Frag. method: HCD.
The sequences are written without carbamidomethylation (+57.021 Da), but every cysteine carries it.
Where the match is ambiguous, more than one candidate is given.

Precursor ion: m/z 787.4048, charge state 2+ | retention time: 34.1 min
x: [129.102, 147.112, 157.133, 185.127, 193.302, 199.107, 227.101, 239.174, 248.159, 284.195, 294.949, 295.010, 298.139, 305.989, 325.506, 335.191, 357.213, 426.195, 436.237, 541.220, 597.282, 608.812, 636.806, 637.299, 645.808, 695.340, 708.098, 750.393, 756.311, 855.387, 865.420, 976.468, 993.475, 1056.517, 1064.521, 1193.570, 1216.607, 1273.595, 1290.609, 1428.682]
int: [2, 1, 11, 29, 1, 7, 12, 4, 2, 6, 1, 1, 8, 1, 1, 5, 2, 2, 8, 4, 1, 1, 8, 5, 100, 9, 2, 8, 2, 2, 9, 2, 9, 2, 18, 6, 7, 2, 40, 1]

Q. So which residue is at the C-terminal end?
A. Lysine (K).

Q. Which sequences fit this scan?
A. ALVPEAQDSQVTSTK [high]

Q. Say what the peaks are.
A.
- 129.102: y1-H2O
- 147.112: y1
- 157.133: a2
- 185.127: b2
- 199.107: internal PE-CO
- 227.101: internal PE
- 248.159: y2
- 284.195: b3
- 298.139: internal PEA
- 335.191: y3
- 426.195: internal PEAQ
- 436.237: y4
- 541.220: internal PEAQD
- 597.282: y11(2+)
- 636.806: y12-H2O(2+)
- 637.299: y12-NH3(2+)
- 645.808: y12(2+)
- 695.340: y13(2+)
- 750.393: y7
- 865.420: y8
- 993.475: y9
- 1064.521: y10
- 1290.609: y12

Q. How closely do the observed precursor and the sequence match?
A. Error in ppm: -2.8 (calculated m/z 787.4070).

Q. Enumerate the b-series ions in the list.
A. b2 and b3.

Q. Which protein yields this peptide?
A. Uncharacterized protein C19orf47 (C19orf47, Q8N9M1), residues 360 to 374.